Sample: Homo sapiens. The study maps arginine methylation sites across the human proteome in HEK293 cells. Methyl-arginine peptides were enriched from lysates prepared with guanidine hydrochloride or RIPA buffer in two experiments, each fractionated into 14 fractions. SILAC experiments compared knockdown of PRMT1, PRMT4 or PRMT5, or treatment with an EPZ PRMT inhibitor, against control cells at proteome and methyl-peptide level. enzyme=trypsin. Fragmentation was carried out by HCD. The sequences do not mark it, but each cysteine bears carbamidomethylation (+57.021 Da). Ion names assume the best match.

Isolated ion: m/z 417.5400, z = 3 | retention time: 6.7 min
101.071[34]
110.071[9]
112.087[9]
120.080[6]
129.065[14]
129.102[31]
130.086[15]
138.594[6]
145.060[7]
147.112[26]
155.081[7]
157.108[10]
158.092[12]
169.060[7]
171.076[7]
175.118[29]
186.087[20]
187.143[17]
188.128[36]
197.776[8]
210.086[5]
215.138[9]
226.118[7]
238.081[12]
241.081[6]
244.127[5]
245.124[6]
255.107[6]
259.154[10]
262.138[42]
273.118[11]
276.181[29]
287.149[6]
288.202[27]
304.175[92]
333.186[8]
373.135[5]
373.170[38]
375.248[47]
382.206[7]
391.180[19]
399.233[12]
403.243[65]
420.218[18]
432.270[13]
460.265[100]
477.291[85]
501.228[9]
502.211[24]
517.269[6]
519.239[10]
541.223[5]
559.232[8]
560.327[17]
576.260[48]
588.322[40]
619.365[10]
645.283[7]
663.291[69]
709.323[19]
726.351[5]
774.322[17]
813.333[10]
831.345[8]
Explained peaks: 147.112 -> y1 +K, 262.138 -> y2 +D, 391.180 -> y3 +E, 519.239 -> y4 +Q, 576.260 -> y5 +G, 663.291 -> y6 +S, 304.175 -> b2 +RF, 403.243 -> b3 +V, 460.265 -> b4 +G, 588.322 -> b5 +Q, 129.102 -> y1-H2O, 130.086 -> y1-NH3, 244.127 -> y2-H2O, 373.170 -> y3-H2O, 501.228 -> y4-H2O, 502.211 -> y4-NH3, 559.232 -> y5-NH3, 645.283 -> y6-H2O, 774.322 -> y7-NH3, 831.345 -> y8-NH3, 287.149 -> b2-NH3, 276.181 -> a2, 375.248 -> a3, 432.270 -> a4, 560.327 -> a5, 145.060 -> internal SG, 158.092 -> internal GQ-CO, 186.087 -> internal GQ, 255.107 -> internal GQS-H2O, 273.118 -> internal GQS, 373.135 -> internal QED, 101.071 -> imm Q, 112.087 -> imm R-NH3, 120.080 -> imm F
Best hit: RFVGQSGQEDK (prob. 0.99)
Formula: C52H83N17O19; Mass error: -5.5 ppm; Cleavages seen: 9 of 10; Source protein: ATP-dependent RNA helicase DDX54 (DDX54, Q8TDD1); Location: 738-748; Protein's organism: Homo sapiens; Precursor neutral mass: 1249.598 Da; Residues the ladder does not order: R1-F2